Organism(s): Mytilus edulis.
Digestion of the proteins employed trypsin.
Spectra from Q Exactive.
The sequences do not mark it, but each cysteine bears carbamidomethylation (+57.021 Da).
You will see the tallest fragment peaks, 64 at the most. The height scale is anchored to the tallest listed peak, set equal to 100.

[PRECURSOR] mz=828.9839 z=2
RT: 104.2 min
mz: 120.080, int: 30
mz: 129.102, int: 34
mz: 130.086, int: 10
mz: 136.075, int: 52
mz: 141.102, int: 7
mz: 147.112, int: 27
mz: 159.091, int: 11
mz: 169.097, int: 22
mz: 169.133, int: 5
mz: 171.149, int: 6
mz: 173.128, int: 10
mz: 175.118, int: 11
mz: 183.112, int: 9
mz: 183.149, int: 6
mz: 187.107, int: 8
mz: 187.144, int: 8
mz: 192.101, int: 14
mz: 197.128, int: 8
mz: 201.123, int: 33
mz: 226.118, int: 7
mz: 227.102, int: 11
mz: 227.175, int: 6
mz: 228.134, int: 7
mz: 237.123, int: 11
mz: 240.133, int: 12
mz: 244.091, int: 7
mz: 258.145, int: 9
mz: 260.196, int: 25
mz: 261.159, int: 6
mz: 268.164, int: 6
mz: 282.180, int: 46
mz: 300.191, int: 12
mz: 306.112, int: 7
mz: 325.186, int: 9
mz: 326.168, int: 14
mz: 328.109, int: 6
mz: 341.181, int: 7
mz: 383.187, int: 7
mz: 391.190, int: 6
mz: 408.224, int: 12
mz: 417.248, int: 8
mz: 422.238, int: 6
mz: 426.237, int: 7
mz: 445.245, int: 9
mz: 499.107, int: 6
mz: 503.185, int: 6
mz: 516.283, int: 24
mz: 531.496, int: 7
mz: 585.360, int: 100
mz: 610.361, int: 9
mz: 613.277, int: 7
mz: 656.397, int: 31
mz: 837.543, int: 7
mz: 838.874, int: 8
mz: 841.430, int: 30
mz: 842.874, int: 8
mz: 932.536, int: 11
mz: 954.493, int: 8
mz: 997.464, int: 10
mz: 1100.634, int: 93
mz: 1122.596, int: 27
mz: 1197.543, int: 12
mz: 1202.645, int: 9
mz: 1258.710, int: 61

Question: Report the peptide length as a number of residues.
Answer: It has 16 residues.

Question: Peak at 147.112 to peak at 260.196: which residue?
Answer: A residue mass of 113.084, that of leucine or isoleucine (L/I), matches the observed gap of 113.084.

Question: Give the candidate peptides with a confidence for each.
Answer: ISVVGTPAYLAPEVLK 99%

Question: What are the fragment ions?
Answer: y1-H2O = 129.102 | y1-NH3 = 130.086 | Imm-Y = 136.075 | internal-PA-CO = 141.102 | y1 = 147.112 | internal-PA = 169.097 | a2 = 173.128 | b2-H2O = 183.112 | internal-SV = 187.107 | b2 = 201.123 | internal-PE = 227.102 | internal-VGT-H2O = 240.133 | internal-VGT = 258.145 | y2 = 260.196 | b3-H2O = 282.180 | b3 = 300.191 | internal-PEV = 326.168 | internal-PAYL = 445.245 | internal-PAYLA = 516.283 | y5 = 585.360 | y6 = 656.397 | y8 = 932.536 | y10 = 1100.634 | y12 = 1258.710